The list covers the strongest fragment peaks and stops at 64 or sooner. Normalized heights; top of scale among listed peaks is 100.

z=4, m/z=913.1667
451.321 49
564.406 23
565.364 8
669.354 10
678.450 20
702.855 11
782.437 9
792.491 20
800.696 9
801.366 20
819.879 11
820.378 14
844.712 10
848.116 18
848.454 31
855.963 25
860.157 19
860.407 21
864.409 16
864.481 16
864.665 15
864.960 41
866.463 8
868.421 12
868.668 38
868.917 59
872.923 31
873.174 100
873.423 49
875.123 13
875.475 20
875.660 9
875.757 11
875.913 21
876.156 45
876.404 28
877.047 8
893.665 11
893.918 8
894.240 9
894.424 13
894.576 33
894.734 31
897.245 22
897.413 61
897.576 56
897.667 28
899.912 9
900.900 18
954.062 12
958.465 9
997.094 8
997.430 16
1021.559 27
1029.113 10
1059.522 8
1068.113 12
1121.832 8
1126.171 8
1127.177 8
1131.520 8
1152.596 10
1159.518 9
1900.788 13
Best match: (tmtpro)-YSNIM(ox)ENTNNHVNNNS(ph)NHMNDNNIK(tmtpro) (prob. 0.75) or (tmtpro)-YSNIM(ox)ENT(ph)NNHVNNNSNHMNDNNIK(tmtpro) (prob. 0.15)
The peaks do not settle the modification site.
Taxon: Plasmodium falciparum
Peak identities (top candidate):
451.321: y1
1021.559: y6
564.406: y2
860.407: b12-H2O++
792.491: y4
678.450: y3
820.378: b11++ isotope
819.879: b11++
669.354: b3
1152.596: y7
782.437: b4
877.047: b19+++

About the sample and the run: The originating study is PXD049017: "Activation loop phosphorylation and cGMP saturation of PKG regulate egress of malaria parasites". Source species: Plasmodium falciparum 3D7. Protein digestion was performed with trypsin. Acquisition: CID on Orbitrap Eclipse.